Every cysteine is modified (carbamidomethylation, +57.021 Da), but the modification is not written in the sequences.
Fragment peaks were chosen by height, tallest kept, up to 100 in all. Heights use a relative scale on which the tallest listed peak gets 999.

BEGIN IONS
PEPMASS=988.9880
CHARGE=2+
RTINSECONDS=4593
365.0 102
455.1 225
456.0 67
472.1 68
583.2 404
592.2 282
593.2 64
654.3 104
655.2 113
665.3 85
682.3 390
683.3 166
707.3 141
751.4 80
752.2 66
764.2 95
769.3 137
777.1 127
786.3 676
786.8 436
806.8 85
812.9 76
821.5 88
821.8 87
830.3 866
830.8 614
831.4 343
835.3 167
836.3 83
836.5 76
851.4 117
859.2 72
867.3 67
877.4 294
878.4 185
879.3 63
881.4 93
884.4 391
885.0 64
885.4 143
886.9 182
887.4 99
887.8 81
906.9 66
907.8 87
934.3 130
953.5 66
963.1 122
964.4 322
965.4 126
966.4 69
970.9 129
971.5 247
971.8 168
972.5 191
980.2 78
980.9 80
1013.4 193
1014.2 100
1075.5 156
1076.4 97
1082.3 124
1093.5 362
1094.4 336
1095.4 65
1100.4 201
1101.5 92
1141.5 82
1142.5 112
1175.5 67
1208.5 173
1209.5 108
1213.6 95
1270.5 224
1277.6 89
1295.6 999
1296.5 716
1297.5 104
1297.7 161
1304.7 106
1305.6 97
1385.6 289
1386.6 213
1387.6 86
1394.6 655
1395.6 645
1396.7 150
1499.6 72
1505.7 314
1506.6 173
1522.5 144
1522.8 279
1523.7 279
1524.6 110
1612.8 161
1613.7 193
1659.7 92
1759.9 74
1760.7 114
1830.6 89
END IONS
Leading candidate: GFIHQVSDESGLDNLFAK
Match probability: 99%
Runners-up: none in contention
Monoisotopic mass: 1975.9640 Da
Error: -1.3 ppm
Intensity explained: 58%
Bond coverage: 15 of 17
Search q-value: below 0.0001
Assignments: 1295.6 (y12), 830.3 (y15++), 1296.5 (y12 13C), 1394.6 (y13), 1395.6 (y13 13C), 583.2 (b5), 884.4 (b8), 682.3 (b6), 1093.5 (y10), 964.4 (y9), 877.4 (y8), 1385.6 (b13), 592.2 (y5), 1523.7 (y14 13C), 1522.8 (y14), 455.1 (b4), 1270.5 (b12), 1386.6 (b13 13C), 1100.4 (b10), 1613.7 (b15 13C), 1013.4 (b9), 878.4 (y8 13C), 886.9 (y16++), 1208.5 (y11), 683.3 (b6 13C), 1612.8 (b15), 707.3 (y6), 769.3 (b7), 965.4 (y9 13C), 1082.3 (b10-H2O), 1209.5 (y11 13C), 654.3 (a6), 365.0 (y3), 1014.2 (b9 13C), 1101.5 (b10 13C), 1659.7 (y15), 1830.6 (b17), 665.3 (b6-NH3), 1759.9 (b16), 1499.6 (b14), 859.2 (y8-H2O), 867.3 (b8-NH3), 456.0 (b4 13C), 906.9 (b17-H2O++), 593.2 (y5 13C)

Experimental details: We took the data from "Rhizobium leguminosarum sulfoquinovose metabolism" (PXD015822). Taxonomy: Rhizobium cf. leguminosarum. Conditions of this sample: material: whole cell lysate; treatment: sulfoquinovose. For digestion, trypsin was used. The spectra come from LTQ Orbitrap Elite, and fragmentation was by CID. Fragment tolerance: 0.5 m/z.